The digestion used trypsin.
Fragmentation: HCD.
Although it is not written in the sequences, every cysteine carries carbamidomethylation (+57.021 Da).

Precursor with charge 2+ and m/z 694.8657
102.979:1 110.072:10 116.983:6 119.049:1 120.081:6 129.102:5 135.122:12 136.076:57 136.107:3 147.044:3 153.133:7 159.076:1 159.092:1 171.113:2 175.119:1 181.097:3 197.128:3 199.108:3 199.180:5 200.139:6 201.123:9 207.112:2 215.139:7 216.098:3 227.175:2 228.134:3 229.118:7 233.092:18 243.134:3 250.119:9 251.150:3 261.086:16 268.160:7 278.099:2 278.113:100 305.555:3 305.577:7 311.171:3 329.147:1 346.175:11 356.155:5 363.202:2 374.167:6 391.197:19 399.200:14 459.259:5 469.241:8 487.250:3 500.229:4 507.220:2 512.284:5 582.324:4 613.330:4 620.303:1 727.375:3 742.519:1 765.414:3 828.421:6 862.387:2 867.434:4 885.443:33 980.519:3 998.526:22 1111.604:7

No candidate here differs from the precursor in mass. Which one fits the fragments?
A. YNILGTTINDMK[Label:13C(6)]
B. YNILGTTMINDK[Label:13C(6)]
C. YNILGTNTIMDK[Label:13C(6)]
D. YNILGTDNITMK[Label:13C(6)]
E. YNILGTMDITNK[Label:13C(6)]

C, which is YNILGTNTIMDK[Label:13C(6)]. b and y ion matches: 10 for A, 10 for B, 12 for C, 9 for D and 9 for E.

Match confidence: almost certain, 99%
Peaks accounted for:
ion	m/z
y1 +K[Label:13C(6)]	153.133
y2 +D	268.160
y3 +M	399.200
y4 +I	512.284
y5 +T	613.330
y6 +N	727.375
y7 +T	828.421
y8 +G	885.443
y9 +L	998.526
y10 +I	1111.604
b2 +YN	278.113
b3 +I	391.197
y1-H2O	135.122
y1-NH3	136.107
y8-H2O	867.434
y9-H2O	980.519
b2-NH3	261.086
b3-NH3	374.167
b4-NH3	487.250
a2	250.119
a3	363.202
int(GT)	159.076
int(LG)	171.113
int(TI-H2O)	197.128
int(IL-CO)	199.180
int(NI-CO)	200.139
int(TI)	215.139
int(TN)	216.098
int(IL)	227.175
int(NI)	228.134
immonium Y	136.076